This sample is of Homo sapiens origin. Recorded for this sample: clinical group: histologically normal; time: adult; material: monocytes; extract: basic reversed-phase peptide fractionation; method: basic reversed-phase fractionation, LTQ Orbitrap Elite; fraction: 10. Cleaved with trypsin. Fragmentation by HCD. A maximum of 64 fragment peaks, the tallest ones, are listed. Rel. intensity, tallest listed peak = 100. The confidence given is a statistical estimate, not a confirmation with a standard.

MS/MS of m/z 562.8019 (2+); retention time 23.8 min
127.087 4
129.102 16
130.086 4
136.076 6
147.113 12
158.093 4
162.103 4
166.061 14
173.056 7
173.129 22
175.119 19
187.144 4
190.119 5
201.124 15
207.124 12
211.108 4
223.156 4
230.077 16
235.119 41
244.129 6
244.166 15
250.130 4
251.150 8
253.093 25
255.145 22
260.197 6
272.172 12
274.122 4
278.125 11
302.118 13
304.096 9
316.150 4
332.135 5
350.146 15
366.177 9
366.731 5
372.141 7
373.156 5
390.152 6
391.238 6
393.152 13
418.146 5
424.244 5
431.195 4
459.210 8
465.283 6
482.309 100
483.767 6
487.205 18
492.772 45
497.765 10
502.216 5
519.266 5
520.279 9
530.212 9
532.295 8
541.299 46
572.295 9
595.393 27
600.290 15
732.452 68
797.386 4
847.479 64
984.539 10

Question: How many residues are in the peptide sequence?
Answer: 9 amino acid residues.

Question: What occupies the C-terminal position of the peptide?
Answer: Arginine, written R.

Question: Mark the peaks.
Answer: [(175.119, "y1 +R"), (272.172, "y2 +P"), (482.309, "y4 +PL"), (595.393, "y5 +I"), (732.452, "y6 +H"), (366.731, "y6^2"), (847.479, "y7 +D"), (424.244, "y7^2"), (984.539, "y8 +H"), (492.772, "y8^2"), (278.125, "b2 +[Carbamyl]-PH"), (393.152, "b3 +D"), (530.212, "b4 +H"), (158.093, "y1-NH3"), (255.145, "y2-NH3"), (465.283, "y4-NH3"), (483.767, "y8-H2O^2"), (250.130, "a2"), (502.216, "a4"), (223.156, "int(HI-CO)"), (251.150, "int(HI)"), (253.093, "int(HD)"), (366.177, "int(DHI)"), (390.152, "int(HDH)")]

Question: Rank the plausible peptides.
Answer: {"[Carbamyl]-PHDHIPLPR": "confident"}